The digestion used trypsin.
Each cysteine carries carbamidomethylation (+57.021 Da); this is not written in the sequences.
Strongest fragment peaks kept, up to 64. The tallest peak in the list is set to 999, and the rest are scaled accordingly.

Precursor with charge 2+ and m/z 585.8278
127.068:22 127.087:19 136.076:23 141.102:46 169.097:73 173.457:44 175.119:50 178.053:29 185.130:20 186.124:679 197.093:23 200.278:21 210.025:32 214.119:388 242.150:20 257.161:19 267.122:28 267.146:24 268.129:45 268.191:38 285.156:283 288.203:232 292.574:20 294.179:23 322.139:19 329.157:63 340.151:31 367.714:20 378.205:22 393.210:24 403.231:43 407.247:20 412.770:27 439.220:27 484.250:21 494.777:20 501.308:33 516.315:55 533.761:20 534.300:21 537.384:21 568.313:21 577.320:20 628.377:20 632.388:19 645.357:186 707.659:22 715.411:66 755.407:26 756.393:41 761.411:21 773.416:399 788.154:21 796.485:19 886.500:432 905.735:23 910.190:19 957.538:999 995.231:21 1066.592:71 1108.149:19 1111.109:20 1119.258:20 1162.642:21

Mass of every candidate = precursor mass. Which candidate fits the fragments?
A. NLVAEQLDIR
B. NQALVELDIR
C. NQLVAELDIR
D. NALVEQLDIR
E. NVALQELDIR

E fits best. Ion types: b and y; matched: 5 for A, 5 for B, 5 for C, 5 for D and 10 for E.

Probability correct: 99%
Matched peaks: 175.119 -> y1, 185.130 -> internal AL, 186.124 -> a2, 197.093 -> b2-NH3, 214.119 -> b2, 242.150 -> internal LQ, 257.161 -> a3, 267.146 -> b3-H2O, 268.129 -> b3-NH3, 285.156 -> b3, 288.203 -> y2, 378.205 -> y6-H2O(2+), 403.231 -> y3, 516.315 -> y4, 577.320 -> parent-NH3(2+), 645.357 -> y5, 755.407 -> y6-H2O, 756.393 -> y6-NH3, 773.416 -> y6, 886.500 -> y7, 957.538 -> y8